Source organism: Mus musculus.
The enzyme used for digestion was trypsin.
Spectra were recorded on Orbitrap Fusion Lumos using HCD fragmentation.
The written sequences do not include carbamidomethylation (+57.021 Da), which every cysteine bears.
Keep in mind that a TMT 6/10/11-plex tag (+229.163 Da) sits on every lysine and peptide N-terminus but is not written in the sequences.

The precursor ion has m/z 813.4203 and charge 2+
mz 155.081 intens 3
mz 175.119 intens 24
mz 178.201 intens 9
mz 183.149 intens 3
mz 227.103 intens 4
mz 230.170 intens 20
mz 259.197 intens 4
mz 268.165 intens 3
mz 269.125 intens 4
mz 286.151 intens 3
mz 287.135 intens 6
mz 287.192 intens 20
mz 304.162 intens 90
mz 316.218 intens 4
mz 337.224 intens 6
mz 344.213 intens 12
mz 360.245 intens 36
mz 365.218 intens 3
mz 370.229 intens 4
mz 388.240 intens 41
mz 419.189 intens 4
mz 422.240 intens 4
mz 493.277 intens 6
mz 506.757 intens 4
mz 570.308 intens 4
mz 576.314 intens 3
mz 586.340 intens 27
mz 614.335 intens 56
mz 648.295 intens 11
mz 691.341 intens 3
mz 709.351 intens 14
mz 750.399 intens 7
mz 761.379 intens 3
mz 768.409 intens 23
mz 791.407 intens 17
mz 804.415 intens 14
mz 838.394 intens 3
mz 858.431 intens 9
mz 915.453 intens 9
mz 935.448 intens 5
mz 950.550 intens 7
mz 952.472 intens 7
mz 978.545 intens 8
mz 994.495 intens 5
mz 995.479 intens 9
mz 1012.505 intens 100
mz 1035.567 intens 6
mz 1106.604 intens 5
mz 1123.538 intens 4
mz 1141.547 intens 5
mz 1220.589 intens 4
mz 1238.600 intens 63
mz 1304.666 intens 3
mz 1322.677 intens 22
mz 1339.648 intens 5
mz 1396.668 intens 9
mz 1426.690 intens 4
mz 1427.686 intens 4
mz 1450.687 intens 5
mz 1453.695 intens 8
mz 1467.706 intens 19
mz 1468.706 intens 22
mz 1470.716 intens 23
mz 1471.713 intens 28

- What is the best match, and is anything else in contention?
  #1 GTPEPGPLGATDER | 99%

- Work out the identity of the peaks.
  175.119 is y1 +R | 304.162 is y2 +E | 419.189 is y3 +D | 648.295 is y6 +GAT | 761.379 is y7 +L | 858.431 is y8 +P | 915.453 is y9 +G | 1012.505 is y10 +P | 506.757 is y10^2+ | 1141.547 is y11 +E | 1238.600 is y12 +P | 1339.648 is y13 +T | 287.192 is b1 +G | 388.240 is b2 +T | 614.335 is b4 +PE | 768.409 is b6 +PG | 978.545 is b8 +PL | 1035.567 is b9 +G | 1106.604 is b10 +A | 1322.677 is b12 +TD | 286.151 is y2-H2O | 287.135 is y2-NH3 | 994.495 is y10-H2O | 995.479 is y10-NH3 | 1123.538 is y11-H2O | 1220.589 is y12-H2O | 370.229 is b2-H2O | 750.399 is b6-H2O | 1304.666 is b12-H2O | 259.197 is a1 | 360.245 is a2 | 586.340 is a4 | 950.550 is a8 | 804.415 is p-H2O^2+ | 155.081 is internal PG | 227.103 is internal PE | 268.165 is internal GPL | 365.218 is internal PGPL | 422.240 is internal PGPLG | 493.277 is internal PGPLGA | 230.170 is tag ion

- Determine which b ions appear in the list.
  b1, b2, b4, b6, b8, b9, b10 and b12.

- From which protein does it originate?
  Aspartyl aminopeptidase (Dnpep, Q9Z2W0), residues 200 to 213; it is shared, with other genes numbering 1.

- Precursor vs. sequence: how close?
  Calculated m/z 813.4203 implies an error of +0.1 ppm.